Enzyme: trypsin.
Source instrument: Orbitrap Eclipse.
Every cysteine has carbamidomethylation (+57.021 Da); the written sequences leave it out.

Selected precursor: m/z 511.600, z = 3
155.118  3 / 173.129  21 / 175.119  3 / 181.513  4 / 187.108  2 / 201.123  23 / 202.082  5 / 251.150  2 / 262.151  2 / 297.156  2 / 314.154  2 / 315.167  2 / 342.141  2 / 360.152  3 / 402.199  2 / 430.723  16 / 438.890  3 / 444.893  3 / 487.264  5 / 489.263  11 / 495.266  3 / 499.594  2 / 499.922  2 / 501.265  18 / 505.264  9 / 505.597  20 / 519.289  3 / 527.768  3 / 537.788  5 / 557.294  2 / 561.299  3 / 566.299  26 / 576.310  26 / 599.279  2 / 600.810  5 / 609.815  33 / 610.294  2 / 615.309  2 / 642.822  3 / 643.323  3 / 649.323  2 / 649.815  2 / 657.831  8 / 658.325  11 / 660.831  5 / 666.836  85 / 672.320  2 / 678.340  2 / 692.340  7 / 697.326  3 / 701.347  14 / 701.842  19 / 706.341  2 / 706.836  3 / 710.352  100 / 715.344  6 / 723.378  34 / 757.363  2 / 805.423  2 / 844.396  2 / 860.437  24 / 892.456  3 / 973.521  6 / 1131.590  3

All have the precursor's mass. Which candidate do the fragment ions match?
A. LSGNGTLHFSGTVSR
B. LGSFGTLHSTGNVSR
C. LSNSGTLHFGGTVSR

C, which is LSNSGTLHFGGTVSR. Matched b and y ions stand at 6 for A, 4 for B and 18 for C.

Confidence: 99%
Fragment annotation:
173.129 a2
175.119 y1
187.108 int(VS)
201.123 b2
202.082 int(SN)
251.150 int(LH)
262.151 y2
297.156 b3-H2O
315.167 b3
360.152 int(NSGT)
402.199 b4
430.723 y8 2+
444.893 y13 3+
487.264 y9 2+
505.597 prec-H2O 3+
519.289 y5
537.788 y10 2+
557.294 y11-H2O 2+
566.299 y11 2+
576.310 y6
600.810 y12-H2O 2+
609.815 y12 2+
657.831 y13-H2O 2+
658.325 y13-NH3 2+
666.836 y13 2+
701.347 y14-H2O 2+
701.842 y14-NH3 2+
710.352 y14 2+
723.378 y7
860.437 y8
973.521 y9
1131.590 y11